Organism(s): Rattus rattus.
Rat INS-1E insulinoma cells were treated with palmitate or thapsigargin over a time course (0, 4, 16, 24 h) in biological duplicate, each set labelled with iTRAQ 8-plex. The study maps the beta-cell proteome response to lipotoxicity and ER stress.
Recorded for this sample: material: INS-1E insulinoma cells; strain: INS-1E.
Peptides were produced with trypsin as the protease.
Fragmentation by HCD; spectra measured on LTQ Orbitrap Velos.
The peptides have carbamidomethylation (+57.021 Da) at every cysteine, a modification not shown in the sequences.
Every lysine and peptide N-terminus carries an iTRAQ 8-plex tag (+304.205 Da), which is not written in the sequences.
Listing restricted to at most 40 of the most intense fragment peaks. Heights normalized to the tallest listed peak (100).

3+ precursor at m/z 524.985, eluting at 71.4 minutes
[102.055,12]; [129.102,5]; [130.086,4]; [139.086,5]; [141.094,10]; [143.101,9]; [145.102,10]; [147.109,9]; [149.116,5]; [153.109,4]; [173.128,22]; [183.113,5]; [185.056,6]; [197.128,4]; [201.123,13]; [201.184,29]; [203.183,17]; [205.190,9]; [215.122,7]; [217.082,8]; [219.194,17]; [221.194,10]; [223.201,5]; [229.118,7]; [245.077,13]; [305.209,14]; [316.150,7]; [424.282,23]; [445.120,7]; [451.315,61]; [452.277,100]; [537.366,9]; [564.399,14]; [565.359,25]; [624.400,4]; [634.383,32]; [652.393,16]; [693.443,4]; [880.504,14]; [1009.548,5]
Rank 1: FISLDELK 0.99
Formula: C59[13C]14H121N15[15N]2O20; Monoisotopic mass: 1571.9384 Da; Intensity explained: 70%; Cleavages seen: 6 of 7; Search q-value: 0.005; Protein match: Thymocyte nuclear protein 1 (Thyn1, Q6P3E0); Position in protein: 173-180; Precursor neutral mass: 1571.933 Da; Stretches of unproven order: L4-D5
Peak assignments:
[102.055,12] [imm E]; [129.102,5] [n/a]; [130.086,4] [n/a]; [139.086,5] [n/a]; [141.094,10] [n/a]; [143.101,9] [n/a]; [145.102,10] [n/a]; [147.109,9] [n/a]; [149.116,5] [n/a]; [153.109,4] [n/a]; [173.128,22] [IS-CO internal]; [183.113,5] [IS-H2O internal]; [185.056,6] [n/a]; [197.128,4] [n/a]; [201.123,13] [IS internal]; [201.184,29] [n/a]; [203.183,17] [n/a]; [205.190,9] [n/a]; [215.122,7] [n/a]; [217.082,8] [DE-CO internal]; [219.194,17] [n/a]; [221.194,10] [n/a]; [223.201,5] [n/a]; [229.118,7] [LD internal]; [245.077,13] [DE internal]; [305.209,14] [intact tag]; [316.150,7] [SLD internal]; [424.282,23] [a1]; [445.120,7] [n/a]; [451.315,61] [y1]; [452.277,100] [b1]; [537.366,9] [a2]; [564.399,14] [y2]; [565.359,25] [b2]; [624.400,4] [a3]; [634.383,32] [b3-H2O]; [652.393,16] [b3]; [693.443,4] [y3]; [880.504,14] [b5]; [1009.548,5] [b6]